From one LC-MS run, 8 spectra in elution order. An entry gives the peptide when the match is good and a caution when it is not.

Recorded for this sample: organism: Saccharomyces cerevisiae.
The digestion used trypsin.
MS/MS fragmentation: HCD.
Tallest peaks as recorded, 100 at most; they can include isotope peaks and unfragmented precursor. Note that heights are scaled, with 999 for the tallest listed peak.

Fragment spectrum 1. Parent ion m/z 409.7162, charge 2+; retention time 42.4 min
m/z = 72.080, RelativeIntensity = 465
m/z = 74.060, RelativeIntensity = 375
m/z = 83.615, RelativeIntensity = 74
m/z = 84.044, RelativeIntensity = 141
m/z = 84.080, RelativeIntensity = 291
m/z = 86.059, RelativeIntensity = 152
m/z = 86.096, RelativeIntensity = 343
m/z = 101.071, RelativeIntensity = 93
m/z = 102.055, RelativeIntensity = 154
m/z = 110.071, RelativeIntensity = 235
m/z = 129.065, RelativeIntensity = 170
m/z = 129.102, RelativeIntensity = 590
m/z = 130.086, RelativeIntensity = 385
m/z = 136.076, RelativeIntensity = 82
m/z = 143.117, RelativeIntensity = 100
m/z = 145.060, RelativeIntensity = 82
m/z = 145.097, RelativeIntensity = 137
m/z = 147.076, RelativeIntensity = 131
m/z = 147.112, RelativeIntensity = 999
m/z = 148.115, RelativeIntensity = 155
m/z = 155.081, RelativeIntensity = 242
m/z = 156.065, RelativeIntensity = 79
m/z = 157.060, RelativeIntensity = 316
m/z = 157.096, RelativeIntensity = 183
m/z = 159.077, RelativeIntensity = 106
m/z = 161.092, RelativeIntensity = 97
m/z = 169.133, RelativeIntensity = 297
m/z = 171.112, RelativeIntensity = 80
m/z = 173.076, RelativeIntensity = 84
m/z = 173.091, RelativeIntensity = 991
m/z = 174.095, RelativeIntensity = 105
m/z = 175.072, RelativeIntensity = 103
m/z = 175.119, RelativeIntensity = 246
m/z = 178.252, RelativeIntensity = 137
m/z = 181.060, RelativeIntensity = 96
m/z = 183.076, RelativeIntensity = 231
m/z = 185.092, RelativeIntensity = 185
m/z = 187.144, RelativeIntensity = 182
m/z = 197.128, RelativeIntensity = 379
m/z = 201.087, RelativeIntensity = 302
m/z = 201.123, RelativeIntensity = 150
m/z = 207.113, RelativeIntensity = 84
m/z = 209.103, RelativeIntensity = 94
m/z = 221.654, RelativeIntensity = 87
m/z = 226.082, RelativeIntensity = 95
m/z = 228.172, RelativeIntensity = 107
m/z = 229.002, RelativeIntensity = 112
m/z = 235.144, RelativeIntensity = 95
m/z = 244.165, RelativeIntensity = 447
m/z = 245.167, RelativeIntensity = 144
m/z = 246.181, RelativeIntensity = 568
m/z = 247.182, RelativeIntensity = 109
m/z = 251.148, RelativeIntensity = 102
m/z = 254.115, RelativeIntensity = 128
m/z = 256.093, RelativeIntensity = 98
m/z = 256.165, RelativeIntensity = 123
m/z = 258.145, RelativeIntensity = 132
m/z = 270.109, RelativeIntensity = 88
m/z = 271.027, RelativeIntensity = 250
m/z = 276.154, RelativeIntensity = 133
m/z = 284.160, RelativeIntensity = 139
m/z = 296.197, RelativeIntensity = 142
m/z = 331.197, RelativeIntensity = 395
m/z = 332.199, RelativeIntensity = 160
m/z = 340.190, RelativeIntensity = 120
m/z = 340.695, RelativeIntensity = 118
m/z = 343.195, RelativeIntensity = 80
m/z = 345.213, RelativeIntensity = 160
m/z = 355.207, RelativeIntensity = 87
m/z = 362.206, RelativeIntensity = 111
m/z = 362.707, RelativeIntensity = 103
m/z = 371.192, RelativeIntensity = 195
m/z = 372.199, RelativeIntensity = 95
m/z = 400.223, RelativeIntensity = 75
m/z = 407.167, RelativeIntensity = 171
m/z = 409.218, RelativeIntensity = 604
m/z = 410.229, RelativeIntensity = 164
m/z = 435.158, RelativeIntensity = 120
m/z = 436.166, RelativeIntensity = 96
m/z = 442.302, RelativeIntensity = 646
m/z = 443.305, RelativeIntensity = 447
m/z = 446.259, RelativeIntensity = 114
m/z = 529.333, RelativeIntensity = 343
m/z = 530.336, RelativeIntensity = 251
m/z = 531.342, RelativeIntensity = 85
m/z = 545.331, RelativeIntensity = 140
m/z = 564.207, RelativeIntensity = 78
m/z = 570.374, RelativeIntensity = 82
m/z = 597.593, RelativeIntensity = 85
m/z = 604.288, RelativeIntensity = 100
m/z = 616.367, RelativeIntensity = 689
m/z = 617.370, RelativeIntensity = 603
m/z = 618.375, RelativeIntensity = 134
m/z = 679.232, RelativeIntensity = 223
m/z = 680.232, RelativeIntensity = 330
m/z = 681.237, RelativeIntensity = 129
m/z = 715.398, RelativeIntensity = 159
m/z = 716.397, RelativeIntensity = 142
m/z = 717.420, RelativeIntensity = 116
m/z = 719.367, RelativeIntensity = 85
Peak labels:
- y1 +K, 147.112
- y2 +P, 244.165
- y3 +T, 345.213
- y4 +T, 446.259
- b2 +KE, 258.145
- y1-H2O, 129.102
- y1-NH3, 130.086
- T immonium, 74.060
- E-H2O immonium, 84.044
- K-NH3 immonium, 84.080
- E immonium, 102.055
- y1 M+1, 148.115
- y2 M+1, 245.167
Best match: KEDTTPK - possible, 45% or QELSDVK - unlikely, 20%
More than one peptide fits the precursor and some of the fragments.

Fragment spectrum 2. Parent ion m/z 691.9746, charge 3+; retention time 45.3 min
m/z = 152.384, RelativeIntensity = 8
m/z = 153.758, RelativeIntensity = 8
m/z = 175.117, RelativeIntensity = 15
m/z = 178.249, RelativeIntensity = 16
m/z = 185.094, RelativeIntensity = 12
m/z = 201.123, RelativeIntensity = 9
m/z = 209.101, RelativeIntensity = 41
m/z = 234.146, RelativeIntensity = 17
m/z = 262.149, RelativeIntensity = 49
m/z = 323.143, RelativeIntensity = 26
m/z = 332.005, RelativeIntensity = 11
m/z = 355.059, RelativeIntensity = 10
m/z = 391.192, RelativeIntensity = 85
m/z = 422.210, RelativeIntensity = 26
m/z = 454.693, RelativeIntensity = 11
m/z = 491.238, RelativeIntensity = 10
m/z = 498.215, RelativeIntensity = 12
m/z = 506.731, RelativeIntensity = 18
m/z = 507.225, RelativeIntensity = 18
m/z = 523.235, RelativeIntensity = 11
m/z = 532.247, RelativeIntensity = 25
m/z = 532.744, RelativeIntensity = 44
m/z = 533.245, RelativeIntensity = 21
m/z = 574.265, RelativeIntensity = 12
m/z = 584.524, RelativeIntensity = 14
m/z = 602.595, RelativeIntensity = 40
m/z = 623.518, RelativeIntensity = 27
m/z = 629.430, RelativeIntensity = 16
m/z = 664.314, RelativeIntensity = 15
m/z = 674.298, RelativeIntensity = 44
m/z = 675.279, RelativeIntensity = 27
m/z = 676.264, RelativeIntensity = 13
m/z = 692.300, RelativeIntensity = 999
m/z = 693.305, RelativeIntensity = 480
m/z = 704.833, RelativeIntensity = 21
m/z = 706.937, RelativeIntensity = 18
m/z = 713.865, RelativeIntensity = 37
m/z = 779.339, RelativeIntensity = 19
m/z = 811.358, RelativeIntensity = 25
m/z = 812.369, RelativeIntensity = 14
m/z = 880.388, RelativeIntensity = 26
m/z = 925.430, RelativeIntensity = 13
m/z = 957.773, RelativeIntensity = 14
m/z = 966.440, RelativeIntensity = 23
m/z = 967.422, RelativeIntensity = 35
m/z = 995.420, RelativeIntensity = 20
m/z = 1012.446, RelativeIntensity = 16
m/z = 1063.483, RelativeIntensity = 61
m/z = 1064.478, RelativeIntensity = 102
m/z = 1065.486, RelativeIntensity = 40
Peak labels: nothing assigned
Best match: not identified

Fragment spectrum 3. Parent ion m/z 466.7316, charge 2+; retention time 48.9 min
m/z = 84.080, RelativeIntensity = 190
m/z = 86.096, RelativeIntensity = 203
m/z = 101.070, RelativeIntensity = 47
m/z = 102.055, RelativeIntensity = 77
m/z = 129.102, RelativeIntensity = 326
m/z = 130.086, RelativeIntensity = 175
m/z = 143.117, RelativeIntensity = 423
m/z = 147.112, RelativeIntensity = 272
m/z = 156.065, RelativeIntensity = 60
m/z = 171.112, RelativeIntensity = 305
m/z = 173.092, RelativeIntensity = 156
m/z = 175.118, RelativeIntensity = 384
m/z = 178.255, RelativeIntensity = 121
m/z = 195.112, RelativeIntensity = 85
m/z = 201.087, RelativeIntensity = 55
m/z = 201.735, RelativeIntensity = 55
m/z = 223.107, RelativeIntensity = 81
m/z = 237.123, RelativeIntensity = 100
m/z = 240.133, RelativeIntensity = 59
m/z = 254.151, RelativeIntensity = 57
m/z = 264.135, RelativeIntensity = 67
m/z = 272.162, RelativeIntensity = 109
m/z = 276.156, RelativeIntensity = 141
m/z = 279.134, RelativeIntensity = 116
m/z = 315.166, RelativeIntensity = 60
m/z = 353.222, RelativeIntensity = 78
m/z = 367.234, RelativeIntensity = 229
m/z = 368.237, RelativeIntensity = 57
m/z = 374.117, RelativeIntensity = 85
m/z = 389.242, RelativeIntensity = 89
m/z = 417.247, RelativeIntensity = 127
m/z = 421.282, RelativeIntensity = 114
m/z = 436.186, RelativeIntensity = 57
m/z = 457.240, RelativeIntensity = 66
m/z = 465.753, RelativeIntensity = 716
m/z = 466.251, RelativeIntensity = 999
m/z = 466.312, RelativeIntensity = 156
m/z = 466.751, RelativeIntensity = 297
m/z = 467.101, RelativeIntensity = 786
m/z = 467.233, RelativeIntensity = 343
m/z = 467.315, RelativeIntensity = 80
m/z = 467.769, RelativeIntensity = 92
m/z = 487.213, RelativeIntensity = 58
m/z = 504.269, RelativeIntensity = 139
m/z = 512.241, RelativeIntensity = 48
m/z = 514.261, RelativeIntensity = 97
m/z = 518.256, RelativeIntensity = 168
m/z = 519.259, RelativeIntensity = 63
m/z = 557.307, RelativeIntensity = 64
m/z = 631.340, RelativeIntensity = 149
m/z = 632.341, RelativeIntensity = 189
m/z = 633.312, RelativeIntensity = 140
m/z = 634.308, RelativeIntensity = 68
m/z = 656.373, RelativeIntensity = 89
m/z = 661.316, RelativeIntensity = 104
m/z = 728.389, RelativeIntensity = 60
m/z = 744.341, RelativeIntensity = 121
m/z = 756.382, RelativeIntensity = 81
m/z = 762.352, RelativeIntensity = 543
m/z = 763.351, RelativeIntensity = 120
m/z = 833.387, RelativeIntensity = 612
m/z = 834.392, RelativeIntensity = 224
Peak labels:
- y1 +K, 147.112
- y2 +E, 276.156
- y3 +I, 389.242
- y4 +D, 504.269
- y5 +E, 633.312
- y6 +E, 762.352
- y7 +A, 833.387
- b2 +VA, 171.112
- y1-H2O, 129.102
- y1-NH3, 130.086
- y6-H2O, 744.341
- a2, 143.117
- a3, 272.162
- internal AE-CO, 173.092
- internal AE, 201.087
- internal EED, 374.117
- K-NH3 immonium, 84.080
- L/I immonium, 86.096
- E immonium, 102.055
- y6 M+1, 763.351
- y7 M+1, 834.392
Best match: VAEEDIEK - confident, 99%
Theoretical neutral mass: 931.4498 Da
Intensity explained: 40%
Residues whose order the peaks leave open: none

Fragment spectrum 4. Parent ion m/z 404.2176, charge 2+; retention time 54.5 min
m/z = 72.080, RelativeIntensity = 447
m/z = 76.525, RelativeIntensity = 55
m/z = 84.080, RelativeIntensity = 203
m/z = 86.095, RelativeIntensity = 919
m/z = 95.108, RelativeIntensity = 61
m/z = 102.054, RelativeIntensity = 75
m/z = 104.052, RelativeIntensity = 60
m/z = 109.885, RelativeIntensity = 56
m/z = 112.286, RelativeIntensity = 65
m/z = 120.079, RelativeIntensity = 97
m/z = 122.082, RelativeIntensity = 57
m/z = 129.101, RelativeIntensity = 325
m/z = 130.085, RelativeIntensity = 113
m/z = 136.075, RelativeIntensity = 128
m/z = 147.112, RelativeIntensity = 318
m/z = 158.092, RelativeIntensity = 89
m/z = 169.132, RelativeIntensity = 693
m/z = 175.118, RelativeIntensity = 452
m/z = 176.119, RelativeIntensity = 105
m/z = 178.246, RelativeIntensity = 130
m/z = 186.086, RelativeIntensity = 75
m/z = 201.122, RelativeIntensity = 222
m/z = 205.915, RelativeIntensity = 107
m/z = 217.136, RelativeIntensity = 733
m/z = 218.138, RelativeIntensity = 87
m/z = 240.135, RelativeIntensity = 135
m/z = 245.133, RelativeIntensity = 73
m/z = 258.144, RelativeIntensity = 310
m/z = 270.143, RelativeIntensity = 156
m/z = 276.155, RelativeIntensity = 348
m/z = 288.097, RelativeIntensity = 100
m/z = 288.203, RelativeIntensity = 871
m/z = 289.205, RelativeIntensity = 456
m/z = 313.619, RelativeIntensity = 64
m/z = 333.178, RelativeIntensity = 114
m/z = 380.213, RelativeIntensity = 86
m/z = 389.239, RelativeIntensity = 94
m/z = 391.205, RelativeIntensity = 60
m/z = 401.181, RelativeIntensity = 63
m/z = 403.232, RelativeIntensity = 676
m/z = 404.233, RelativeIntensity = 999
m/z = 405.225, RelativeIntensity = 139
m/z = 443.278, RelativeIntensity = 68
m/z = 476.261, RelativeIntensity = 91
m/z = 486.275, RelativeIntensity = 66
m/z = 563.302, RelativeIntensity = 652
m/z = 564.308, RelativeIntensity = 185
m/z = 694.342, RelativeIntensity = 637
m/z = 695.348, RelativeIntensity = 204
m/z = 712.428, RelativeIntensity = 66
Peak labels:
- y1 +K, 147.112
- y2 +E, 276.155
- y3 +I, 389.239
- y5 +SS, 563.302
- y6 +M, 694.342
- b2 +IM, 245.133
- y1-H2O, 129.101
- y1-NH3, 130.085
- y2-H2O, 258.144
- b4-H2O, 401.181
- a2, 217.136
- internal SI, 201.122
- K-NH3 immonium, 84.080
- L/I immonium, 86.095
- E immonium, 102.054
- M immonium, 104.052
- a2 M+1, 218.138
- y5 M+1, 564.308
- y6 M+1, 695.348
Best match: IMSSIEK - likely, 80%

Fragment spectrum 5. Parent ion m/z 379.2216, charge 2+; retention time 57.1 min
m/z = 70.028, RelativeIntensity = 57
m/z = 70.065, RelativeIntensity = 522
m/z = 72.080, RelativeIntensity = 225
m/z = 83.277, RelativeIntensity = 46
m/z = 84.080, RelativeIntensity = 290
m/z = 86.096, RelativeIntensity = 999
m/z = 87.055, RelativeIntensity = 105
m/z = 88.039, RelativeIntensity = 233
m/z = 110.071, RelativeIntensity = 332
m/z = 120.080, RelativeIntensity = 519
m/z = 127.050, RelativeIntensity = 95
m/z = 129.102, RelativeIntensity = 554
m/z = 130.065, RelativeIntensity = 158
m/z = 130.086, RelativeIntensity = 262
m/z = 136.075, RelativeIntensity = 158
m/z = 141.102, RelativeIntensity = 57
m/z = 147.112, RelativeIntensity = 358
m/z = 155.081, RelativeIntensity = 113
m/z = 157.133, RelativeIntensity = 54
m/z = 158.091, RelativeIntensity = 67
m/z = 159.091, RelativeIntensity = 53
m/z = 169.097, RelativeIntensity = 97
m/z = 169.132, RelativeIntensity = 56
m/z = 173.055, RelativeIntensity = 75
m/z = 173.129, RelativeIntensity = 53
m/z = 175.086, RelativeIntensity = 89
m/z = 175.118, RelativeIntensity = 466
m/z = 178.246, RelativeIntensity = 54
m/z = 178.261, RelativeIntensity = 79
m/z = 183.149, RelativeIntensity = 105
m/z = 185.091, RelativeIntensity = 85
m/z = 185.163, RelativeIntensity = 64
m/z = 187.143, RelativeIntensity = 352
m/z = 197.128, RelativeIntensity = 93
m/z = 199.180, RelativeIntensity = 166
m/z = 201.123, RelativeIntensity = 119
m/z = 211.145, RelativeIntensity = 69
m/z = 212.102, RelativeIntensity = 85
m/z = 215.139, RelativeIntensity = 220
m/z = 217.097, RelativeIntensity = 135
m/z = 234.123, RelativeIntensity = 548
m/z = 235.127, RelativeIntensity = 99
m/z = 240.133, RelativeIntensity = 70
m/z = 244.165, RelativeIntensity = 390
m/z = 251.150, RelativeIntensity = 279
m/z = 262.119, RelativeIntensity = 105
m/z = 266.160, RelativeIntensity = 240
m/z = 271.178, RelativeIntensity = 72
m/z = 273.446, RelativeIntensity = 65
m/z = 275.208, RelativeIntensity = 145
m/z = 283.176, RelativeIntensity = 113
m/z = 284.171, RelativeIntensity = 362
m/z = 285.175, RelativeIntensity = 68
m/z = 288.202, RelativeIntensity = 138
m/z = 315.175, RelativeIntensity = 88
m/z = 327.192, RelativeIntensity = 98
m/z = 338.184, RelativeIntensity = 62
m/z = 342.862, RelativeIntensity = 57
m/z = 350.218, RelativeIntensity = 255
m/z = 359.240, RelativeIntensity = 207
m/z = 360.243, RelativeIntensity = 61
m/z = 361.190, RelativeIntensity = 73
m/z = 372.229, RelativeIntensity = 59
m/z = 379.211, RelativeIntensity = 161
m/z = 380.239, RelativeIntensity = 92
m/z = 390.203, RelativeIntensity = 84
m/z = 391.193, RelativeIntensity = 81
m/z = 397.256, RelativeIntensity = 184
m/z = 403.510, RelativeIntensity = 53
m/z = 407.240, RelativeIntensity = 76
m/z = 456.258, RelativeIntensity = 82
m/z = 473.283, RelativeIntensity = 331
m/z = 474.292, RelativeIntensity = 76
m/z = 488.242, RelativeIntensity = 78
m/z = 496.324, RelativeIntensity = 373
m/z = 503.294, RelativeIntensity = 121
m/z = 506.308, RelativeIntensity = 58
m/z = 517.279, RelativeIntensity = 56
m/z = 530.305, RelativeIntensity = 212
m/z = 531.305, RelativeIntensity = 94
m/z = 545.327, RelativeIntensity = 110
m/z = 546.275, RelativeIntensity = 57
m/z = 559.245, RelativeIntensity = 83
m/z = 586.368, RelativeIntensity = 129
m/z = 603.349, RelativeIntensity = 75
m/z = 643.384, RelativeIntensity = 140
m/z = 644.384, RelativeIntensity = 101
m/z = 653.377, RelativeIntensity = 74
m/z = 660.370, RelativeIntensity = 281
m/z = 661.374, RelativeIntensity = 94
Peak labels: nothing assigned
Best match: unidentified

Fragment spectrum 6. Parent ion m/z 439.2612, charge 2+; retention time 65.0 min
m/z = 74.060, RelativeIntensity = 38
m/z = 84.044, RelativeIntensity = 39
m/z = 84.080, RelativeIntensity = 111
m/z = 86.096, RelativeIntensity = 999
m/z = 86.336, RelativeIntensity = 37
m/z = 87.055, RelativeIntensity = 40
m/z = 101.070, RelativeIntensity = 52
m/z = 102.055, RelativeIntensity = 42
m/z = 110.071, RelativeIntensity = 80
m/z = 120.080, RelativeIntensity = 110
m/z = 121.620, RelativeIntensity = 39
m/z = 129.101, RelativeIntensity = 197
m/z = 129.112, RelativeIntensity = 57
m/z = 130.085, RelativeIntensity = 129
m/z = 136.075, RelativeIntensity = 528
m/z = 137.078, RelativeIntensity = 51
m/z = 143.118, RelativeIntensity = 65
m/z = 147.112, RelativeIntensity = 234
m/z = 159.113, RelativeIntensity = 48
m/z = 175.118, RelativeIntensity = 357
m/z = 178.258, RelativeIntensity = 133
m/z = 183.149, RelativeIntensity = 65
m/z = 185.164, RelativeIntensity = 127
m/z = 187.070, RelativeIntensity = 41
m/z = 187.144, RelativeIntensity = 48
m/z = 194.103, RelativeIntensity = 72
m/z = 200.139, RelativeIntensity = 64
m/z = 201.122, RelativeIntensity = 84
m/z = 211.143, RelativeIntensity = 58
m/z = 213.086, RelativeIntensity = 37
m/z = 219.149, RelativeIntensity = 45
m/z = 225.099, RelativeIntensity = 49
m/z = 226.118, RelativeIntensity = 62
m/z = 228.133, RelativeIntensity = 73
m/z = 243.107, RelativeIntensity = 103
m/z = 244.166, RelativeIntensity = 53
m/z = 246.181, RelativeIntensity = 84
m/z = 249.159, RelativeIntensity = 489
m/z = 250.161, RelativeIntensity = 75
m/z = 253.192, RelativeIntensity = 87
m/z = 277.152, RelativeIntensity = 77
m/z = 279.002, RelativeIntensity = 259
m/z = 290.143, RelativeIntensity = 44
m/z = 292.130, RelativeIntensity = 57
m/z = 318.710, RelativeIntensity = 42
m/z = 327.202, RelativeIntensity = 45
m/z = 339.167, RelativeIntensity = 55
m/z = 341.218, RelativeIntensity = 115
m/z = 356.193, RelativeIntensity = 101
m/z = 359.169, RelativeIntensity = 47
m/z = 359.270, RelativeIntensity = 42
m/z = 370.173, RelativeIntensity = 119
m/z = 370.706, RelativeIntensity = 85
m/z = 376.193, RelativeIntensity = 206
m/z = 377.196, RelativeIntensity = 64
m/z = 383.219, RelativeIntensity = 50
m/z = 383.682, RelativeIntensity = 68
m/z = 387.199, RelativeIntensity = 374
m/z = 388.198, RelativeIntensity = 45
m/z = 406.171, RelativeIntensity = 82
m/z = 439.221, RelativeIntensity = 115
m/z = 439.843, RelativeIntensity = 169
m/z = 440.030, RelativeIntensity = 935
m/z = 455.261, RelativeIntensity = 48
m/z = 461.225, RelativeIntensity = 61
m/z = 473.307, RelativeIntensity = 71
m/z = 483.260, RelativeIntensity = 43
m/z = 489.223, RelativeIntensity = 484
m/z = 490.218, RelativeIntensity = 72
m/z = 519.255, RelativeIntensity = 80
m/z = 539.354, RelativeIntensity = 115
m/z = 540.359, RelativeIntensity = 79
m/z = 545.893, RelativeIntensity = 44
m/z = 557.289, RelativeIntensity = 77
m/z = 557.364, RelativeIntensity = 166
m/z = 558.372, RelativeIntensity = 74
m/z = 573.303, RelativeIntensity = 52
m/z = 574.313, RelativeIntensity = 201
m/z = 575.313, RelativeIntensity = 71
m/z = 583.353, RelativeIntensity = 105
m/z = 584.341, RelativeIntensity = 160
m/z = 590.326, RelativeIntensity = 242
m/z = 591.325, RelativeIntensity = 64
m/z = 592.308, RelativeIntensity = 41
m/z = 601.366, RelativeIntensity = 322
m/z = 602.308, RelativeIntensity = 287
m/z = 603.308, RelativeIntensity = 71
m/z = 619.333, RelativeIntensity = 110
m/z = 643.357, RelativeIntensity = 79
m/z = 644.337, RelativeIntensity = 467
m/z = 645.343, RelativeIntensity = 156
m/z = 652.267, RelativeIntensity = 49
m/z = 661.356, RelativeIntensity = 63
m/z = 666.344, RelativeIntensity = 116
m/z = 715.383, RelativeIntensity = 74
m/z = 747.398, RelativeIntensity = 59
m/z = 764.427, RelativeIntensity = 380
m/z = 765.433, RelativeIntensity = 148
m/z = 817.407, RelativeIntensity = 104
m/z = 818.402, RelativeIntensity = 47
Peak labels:
- y1 +K, 147.112
- y2 +V, 246.181
- y4 +NI, 473.307
- y5 +Q, 601.366
- y6 +Y, 764.427
- b2 +LY, 277.152
- b4 +QN, 519.255
- y1-H2O, 129.101
- y1-NH3, 130.085
- y5-NH3, 584.341
- y6-NH3, 747.398
- b3-H2O, 387.199
- a2, 249.159
- internal NIV, 327.202
- internal QNI, 356.193
- internal YQN, 406.171
- internal QNIV, 455.261
- Q-NH3 immonium, 84.044
- K-NH3 immonium, 84.080
- L/I immonium, 86.096
- N immonium, 87.055
- Q immonium, 101.070
- Y immonium, 136.075
- Y immonium M+1, 137.078
- a2 M+1, 250.161
- b3-H2O M+1, 388.198
- y6 M+1, 765.433
Best match: LYQNIVK - probable, 95%
Theoretical neutral mass: 876.5069 Da
Intensity explained: 38%
Residues whose order the peaks leave open: none

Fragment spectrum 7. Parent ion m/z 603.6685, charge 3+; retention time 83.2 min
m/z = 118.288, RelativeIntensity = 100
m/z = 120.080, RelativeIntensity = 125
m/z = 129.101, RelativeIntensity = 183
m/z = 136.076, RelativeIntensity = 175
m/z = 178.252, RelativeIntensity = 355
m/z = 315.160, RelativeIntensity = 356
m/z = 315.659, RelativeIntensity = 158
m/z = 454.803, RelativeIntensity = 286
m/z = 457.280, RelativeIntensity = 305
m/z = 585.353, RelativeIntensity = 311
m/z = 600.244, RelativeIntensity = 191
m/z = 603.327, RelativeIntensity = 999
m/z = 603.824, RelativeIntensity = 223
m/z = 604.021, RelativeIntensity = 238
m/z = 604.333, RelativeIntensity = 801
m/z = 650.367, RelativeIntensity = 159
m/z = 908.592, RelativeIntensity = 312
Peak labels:
- y4, 457.280
- y8, 908.592
- y8++, 454.803
- b5, 600.244
- y1-H2O, 129.101
- F immonium, 120.080
Best match: DFHAELSTPLLKPVNK - possible, 60%

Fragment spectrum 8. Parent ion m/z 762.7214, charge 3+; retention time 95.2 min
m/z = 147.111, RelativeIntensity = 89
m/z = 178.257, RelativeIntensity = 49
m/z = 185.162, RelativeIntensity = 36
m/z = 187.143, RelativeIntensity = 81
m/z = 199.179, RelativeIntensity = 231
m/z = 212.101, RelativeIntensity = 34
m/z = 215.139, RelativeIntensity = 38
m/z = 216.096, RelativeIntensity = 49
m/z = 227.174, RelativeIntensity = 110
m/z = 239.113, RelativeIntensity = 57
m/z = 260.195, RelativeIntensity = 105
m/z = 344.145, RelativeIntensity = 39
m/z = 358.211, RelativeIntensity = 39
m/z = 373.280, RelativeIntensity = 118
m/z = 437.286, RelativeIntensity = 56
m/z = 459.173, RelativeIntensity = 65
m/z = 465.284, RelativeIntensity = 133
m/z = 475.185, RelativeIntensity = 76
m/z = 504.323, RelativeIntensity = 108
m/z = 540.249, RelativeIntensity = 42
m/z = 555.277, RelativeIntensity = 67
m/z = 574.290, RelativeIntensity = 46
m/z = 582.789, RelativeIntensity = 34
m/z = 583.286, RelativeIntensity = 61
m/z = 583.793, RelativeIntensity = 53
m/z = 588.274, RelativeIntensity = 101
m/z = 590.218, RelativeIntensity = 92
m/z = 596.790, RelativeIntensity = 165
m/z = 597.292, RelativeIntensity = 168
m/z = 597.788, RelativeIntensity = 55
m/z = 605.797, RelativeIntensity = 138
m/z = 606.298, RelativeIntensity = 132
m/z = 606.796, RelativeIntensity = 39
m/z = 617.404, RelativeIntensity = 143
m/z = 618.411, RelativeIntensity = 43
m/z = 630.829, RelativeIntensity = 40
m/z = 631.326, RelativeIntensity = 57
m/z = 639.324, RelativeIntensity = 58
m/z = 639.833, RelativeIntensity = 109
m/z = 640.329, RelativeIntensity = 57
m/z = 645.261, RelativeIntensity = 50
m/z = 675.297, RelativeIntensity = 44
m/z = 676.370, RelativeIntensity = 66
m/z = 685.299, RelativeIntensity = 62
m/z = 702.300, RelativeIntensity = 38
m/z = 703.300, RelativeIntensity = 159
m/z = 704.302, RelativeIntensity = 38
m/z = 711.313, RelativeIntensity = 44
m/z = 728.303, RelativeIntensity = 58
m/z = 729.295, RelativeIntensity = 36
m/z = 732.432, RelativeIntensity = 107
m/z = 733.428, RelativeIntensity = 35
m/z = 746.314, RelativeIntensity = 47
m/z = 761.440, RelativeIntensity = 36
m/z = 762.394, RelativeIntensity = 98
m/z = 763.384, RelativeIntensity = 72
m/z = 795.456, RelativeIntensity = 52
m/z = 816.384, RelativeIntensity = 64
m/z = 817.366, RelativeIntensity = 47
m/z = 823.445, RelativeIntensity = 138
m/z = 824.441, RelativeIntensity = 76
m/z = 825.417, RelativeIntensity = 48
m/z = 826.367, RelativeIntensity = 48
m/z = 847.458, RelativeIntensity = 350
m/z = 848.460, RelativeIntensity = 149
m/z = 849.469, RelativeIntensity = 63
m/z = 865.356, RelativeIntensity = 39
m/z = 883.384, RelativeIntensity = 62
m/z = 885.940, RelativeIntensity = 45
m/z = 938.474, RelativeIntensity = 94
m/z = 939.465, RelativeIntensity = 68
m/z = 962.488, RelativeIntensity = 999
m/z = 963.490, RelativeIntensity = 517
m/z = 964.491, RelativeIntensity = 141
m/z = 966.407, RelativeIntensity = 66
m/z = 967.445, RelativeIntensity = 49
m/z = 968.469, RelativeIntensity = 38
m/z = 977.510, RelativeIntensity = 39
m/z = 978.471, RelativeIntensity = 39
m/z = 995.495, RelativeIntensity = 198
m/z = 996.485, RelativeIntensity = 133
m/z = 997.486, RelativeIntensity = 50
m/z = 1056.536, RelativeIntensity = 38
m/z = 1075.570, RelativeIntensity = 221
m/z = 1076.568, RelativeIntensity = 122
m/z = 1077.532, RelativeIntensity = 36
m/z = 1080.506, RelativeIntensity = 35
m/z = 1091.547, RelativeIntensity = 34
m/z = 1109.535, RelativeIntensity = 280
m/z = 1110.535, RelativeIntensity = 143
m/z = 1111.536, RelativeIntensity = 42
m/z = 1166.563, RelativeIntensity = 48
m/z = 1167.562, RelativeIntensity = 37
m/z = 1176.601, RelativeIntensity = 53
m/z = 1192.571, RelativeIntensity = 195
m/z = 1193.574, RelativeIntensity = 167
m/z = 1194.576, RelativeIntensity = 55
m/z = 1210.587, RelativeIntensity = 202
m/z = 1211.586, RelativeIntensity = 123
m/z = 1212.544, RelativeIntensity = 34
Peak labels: nothing assigned
Best match: not identified